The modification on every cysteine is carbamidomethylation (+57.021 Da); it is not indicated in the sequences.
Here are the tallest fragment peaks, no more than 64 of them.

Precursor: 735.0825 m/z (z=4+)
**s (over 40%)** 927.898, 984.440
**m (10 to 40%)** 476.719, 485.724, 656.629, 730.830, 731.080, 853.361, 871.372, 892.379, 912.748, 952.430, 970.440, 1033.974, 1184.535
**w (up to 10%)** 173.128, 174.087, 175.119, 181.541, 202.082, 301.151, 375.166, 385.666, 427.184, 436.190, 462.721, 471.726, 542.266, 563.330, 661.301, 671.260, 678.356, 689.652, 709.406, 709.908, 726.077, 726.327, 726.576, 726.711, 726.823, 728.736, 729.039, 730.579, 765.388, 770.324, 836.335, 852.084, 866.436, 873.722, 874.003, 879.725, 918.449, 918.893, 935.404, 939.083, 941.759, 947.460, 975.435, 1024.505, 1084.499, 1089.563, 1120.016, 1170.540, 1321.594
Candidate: NSVCHTATVIAN(-17.03)SFMHCGTTSDQFLR, 70% or something else, 30%
Peak annotations: 927.898 (y16^2) | 984.440 (y17^2) | 970.440 (b9) | 892.379 (y15^2) | 871.372 (b8) | 853.361 (b8-18) | 952.430 (b9-18) | 731.080 (prec-17^4+i) | 730.830 (prec-17^4) | 476.719 (b9-18^2) | 1184.535 (y10) | 1033.974 (y18^2) | 656.629 (y17^3) | 485.724 (b9^2) | 912.748 (y24^3) | 1024.505 (y9) | 563.330 (y4) | 661.301 (y11^2) | 1084.499 (y19^2) | 730.579 (prec-18^4) | 427.184 (b8-18^2) | 726.823 (y12^2) | 765.388 (y6) | 202.082 (b2) | 879.725 (y23^3) | 436.190 (b8^2) | 770.324 (b7) | 866.436 (y7) | 1321.594 (y11) | 542.266 (b10^2) | 174.087 (a2) | 918.893 (y16-18^2) | 678.356 (y5) | 941.759 (y25^3) | 1170.540 (y21^2) | 975.435 (y17-18^2) | 175.119 (y1) | 1120.016 (y20^2) | 689.652 (y18^3) | 301.151 (b3) | 385.666 (b7^2)

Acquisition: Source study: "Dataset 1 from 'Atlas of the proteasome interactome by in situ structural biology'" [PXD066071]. The sample comes from Homo sapiens. Recorded for this sample: treatment: in situ SDA crosslinking with UV; fraction: SEC fraction 6. Digestion: trypsin. Analysis was carried out on Orbitrap Eclipse.